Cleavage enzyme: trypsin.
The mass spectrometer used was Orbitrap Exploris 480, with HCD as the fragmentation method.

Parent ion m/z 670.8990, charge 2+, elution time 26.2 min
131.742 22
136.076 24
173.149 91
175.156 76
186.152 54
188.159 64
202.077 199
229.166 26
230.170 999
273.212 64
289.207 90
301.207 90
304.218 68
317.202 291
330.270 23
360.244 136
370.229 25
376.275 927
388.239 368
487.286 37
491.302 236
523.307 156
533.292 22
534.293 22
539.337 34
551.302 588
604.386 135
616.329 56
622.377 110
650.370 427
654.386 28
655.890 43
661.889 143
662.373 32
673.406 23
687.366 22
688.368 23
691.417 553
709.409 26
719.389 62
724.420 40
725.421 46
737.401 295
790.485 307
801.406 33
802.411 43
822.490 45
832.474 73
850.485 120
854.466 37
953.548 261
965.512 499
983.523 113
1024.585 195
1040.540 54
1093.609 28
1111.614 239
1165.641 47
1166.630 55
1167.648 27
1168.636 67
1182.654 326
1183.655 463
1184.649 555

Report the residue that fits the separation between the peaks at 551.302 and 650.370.
Gap: 99.068 | Match: valine (V) | Residue mass: 99.068

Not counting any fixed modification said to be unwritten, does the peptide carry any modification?
Yes, the peptide is modified: a TMT 6/10/11-plex tag on the N-terminus and a TMT 6/10/11-plex tag on K8.

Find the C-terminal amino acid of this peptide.
Lysine, K.

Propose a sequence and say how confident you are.
[TMT6plex]-SAYVSIDK[TMT6plex]
Probability correct: 90%

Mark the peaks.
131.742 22 none
136.076 24 immonium Y
173.149 91 none
175.156 76 none
186.152 54 none
188.159 64 none
202.077 199 none
229.166 26 none
230.170 999 tag ion
273.212 64 none
289.207 90 a1
301.207 90 none
304.218 68 none
317.202 291 b1
330.270 23 none
360.244 136 a2
370.229 25 b2-H2O
376.275 927 y1
388.239 368 b2
487.286 37 none
491.302 236 y2
523.307 156 a3
533.292 22 b3-H2O
534.293 22 none
539.337 34 none
551.302 588 b3
604.386 135 y3
616.329 56 none
622.377 110 a4
650.370 427 b4
654.386 28 none
655.890 43 none
661.889 143 precursor-H2O^2+
662.373 32 none
673.406 23 y4-H2O
687.366 22 none
688.368 23 none
691.417 553 y4
709.409 26 a5
719.389 62 b5-H2O
724.420 40 none
725.421 46 none
737.401 295 b5
790.485 307 y5
801.406 33 none
802.411 43 none
822.490 45 a6
832.474 73 b6-H2O
850.485 120 b6
854.466 37 none
953.548 261 y6
965.512 499 b7
983.523 113 none
1024.585 195 y7
1040.540 54 none
1093.609 28 none
1111.614 239 none
1165.641 47 none
1166.630 55 none
1167.648 27 none
1168.636 67 none
1182.654 326 none
1183.655 463 none
1184.649 555 none

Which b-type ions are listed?
b1, b2, b3, b4, b5, b6 and b7.